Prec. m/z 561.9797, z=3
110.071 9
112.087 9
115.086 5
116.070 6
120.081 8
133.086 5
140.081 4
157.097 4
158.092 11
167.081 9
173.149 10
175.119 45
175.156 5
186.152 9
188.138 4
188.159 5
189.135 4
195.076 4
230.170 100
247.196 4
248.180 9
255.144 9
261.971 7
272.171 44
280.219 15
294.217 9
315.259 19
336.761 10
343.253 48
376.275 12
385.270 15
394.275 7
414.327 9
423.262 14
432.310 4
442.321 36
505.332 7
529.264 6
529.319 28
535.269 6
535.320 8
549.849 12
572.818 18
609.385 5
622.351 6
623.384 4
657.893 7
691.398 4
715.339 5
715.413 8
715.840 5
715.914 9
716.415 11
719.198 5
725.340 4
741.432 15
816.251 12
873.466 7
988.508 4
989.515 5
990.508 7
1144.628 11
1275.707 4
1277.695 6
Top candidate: [TMT6plex]-LVPSDK[TMT6plex]FS[Phospho]PR
Assignment confidence: 99%
Molecular formula: C68[13C]8H125N16[15N]2O22P
Monoisotopic mass: 1682.9163 Da
Cleavages seen: 7 of 9
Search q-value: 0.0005
Protein match: Centrosomal protein of 170 kDa (CEP170, Q5SW79)
Location: 1191-1200
Species: Homo sapiens
Peaks accounted for:
175.119 y1+
272.171 y2+
343.253 b1+
442.321 b2+
741.432 b5+
549.849 b6++
623.384 b7++
158.092 y1-NH3+
255.144 y2-NH3+
423.262 y5-H3PO4++
1144.628 y8-H3PO4+
572.818 y8-H3PO4++
622.351 y9-H3PO4++
657.893 b8-H3PO4++
315.259 a1+
414.327 a2+
529.319 prec-H3PO4+++
505.332 K[TMT6plex]F internal
112.087 R-NH3 immonium
120.081 F immonium
230.170 whole tag

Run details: The biological material was derived from Homo sapiens. The sample: strain: HuCCT1; material: biliary tract cancer cells; extract: IMAC phosphopeptide enrichment. Digest: trypsin. MS used: Q Exactive.